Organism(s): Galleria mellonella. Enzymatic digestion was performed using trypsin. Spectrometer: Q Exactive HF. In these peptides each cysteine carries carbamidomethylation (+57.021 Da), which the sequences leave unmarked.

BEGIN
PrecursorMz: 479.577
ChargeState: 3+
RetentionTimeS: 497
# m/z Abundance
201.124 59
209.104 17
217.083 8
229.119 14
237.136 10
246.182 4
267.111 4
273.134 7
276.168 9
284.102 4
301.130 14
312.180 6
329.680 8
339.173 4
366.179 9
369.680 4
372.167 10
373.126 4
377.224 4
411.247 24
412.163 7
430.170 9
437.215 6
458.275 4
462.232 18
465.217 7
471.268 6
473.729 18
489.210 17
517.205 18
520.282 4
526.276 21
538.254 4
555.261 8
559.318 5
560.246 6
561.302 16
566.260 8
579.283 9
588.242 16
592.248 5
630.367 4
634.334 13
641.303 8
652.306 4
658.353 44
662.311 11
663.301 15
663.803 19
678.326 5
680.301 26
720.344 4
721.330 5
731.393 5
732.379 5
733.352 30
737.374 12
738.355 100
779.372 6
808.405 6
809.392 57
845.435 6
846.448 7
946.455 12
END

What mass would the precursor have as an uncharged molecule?
1435.709 Da, calculated as (m/z − 1.00728) × 3.

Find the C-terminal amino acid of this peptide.
Arginine [R].

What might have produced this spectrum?
VHEAENVPVGETR, probability 0.99

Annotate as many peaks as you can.
658.353 = y6, 680.301 = b6, 462.232 = y4, 561.302 = y5, 237.136 = b2, 276.168 = y2, 366.179 = b3, 566.260 = b5, 329.680 = y6^2, 437.215 = b4, 779.372 = b7, 652.306 = a6

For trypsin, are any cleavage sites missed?
Zero missed sites.